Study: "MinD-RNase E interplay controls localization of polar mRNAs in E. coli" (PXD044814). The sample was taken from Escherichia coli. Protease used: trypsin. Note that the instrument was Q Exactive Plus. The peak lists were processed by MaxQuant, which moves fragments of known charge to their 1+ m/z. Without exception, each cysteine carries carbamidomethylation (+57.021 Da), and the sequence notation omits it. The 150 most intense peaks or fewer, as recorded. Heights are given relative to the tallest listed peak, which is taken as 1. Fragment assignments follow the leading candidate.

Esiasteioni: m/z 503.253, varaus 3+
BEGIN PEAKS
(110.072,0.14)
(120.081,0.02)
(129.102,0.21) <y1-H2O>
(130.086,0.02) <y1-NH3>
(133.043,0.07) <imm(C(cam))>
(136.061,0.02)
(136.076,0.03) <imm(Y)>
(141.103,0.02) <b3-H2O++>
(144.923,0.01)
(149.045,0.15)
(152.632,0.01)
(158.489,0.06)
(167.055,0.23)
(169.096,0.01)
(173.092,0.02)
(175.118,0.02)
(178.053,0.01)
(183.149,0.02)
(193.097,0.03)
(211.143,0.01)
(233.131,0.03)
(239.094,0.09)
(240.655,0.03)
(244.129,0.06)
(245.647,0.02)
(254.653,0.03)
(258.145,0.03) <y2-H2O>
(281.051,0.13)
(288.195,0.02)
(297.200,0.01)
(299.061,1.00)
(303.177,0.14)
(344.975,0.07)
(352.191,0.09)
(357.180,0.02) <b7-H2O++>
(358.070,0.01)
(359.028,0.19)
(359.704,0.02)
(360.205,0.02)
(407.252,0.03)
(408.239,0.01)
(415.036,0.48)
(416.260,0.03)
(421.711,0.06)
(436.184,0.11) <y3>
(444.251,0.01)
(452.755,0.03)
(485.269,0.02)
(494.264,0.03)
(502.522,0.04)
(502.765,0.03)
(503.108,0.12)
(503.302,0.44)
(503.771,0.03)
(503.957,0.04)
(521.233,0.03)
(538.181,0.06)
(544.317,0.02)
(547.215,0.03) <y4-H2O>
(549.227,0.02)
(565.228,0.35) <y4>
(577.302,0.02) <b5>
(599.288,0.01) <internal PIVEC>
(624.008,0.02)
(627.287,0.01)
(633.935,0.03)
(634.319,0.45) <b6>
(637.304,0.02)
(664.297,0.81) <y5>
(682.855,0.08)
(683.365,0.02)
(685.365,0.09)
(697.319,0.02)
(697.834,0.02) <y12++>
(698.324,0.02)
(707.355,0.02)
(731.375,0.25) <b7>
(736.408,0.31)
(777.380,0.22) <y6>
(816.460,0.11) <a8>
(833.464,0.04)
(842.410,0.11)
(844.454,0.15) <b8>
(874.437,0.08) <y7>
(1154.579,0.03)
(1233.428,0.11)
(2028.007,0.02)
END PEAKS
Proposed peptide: IKGYDGPIVECEK
Certainty: very strong
Lower-ranked matches: n/a
Share of listed intensity explained: 37% | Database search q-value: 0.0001 | Protein: DNA topoisomerase 1 (topA, P06612) | Location: 701-713 | Organism: Escherichia coli | Measured neutral mass: 1506.737 Da | Residues whose order the peaks leave open: K2-D5, C11-K13